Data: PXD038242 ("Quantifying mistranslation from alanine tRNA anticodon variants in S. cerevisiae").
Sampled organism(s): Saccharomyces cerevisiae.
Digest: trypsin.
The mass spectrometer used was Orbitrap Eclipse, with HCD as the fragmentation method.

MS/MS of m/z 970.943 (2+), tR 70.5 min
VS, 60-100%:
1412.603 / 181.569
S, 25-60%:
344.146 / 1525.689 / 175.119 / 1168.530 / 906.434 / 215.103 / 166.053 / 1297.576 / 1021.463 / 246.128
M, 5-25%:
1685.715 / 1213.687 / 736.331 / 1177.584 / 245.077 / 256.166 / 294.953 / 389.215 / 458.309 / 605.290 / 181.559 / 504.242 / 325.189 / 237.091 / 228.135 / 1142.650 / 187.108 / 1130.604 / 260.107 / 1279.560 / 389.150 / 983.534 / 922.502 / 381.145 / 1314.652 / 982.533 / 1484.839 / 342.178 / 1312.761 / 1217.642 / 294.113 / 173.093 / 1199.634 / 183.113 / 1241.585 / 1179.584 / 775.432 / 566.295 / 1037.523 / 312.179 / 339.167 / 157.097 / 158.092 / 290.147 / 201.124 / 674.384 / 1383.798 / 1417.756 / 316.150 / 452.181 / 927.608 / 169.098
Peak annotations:
175.12	y1
290.15	y2
389.22	y3
504.24	y4
605.29	y5
736.33	y6
906.43	y7
1021.46	y8
1168.53	y9
1297.58	y10
1412.60	y11
1525.69	y12
1685.72	y13
157.10	b2
256.17	b3
158.09	y1-NH3
1279.56	y10-H2O
316.15	internal TDV
389.15	internal C(+57.02)ID
Ranking:
1. GVVC(+57.02)IDEFDK(+42.01)MTDVDR (prob. 99%)
PTMs: carbamidomethylation on C4 and acetylation on K10
Calculated mass: 1939.8656 Da
Explained intensity: 42%
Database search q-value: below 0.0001
Species: Saccharomyces cerevisiae
Precursor neutral mass: 1939.871 Da